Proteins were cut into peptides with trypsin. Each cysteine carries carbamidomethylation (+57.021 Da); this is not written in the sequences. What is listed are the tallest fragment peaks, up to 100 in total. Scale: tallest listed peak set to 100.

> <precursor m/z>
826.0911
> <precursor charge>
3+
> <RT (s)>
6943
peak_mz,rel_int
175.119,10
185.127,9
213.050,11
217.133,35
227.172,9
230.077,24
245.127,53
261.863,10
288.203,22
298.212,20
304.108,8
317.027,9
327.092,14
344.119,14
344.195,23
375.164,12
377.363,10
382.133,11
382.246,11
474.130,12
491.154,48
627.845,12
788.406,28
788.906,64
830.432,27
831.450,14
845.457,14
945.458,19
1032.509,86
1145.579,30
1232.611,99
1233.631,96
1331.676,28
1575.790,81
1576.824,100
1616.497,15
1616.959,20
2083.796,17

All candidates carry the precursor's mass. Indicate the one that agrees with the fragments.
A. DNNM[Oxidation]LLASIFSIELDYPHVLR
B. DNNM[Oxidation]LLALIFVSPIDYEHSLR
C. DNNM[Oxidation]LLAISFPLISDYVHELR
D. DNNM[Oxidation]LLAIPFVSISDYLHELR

D, namely DNNM[Oxidation]LLAIPFVSISDYLHELR. Ion matches (b and y): 6 for A, 8 for B, 8 for C and 11 for D.

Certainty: almost certain
Matched peaks: 1232.611 is y10 | 1032.509 is y8 | 1575.790 is y13 | 245.127 is internal-PF | 491.154 is b4 | 217.133 is internal-PF-CO | 1145.579 is b10 | 788.406 is y13^2 | 1331.676 is b12 | 230.077 is b2 | 344.195 is internal-PFV | 288.203 is y2 | 298.212 is internal-LLA | 344.119 is b3 | 327.092 is b3-NH3 | 474.130 is b4-NH3 | 213.050 is b2-NH3 | 175.119 is y1 | 185.127 is internal-LA